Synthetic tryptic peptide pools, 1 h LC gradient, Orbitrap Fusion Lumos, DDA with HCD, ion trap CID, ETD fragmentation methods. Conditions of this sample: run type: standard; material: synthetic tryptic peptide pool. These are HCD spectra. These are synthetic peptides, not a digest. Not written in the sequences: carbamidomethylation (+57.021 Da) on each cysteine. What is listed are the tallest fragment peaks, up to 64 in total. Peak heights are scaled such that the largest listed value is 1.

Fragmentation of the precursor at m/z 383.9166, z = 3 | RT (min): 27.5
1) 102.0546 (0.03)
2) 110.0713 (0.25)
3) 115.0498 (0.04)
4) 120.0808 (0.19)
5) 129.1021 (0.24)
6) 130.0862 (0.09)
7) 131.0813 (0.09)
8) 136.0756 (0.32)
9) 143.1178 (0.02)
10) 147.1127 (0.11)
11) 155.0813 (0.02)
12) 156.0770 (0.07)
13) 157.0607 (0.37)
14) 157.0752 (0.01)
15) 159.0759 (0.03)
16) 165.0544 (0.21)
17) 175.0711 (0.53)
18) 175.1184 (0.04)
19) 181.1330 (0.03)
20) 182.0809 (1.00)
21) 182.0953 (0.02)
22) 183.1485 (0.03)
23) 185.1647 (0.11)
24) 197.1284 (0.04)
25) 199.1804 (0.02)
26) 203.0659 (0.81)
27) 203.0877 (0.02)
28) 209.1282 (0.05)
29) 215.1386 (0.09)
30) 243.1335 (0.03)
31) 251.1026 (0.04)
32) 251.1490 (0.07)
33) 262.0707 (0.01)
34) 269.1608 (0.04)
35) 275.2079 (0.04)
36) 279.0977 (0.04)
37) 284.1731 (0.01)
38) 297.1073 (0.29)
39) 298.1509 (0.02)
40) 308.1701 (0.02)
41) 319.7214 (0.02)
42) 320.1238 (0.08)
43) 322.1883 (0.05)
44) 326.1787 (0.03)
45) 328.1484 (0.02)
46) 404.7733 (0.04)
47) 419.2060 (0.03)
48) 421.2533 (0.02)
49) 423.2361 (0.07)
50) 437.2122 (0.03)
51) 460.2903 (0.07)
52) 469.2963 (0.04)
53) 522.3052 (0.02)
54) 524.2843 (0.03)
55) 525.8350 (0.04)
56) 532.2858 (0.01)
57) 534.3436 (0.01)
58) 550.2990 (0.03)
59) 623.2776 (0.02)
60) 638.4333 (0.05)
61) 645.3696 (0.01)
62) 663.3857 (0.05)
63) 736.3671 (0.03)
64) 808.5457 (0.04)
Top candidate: VLEGIHLIKK
Reliability: 90%
Other candidates: none in contention
Elemental formula: C54H96N14O13
Calculated monoisotopic mass: 1148.7281 Da
Intensity explained: 18%
Bonds covered: 6 of 9
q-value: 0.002
Peptide ends: one end was not made by the enzyme
Stretches of unproven order: G4-I5, H6-I8
Fragment ions: [(102.05, "imm(E)"), (110.07, "imm(H)"), (129.10, "y1-H2O"), (130.09, "y1-NH3"), (147.11, "y1"), (185.16, "a2"), (275.21, "y2"), (319.72, "y5^2"), (404.77, "y7^2"), (460.29, "y8-H2O^2"), (469.30, "y8^2"), (525.84, "y9^2"), (638.43, "y5"), (808.55, "y7")]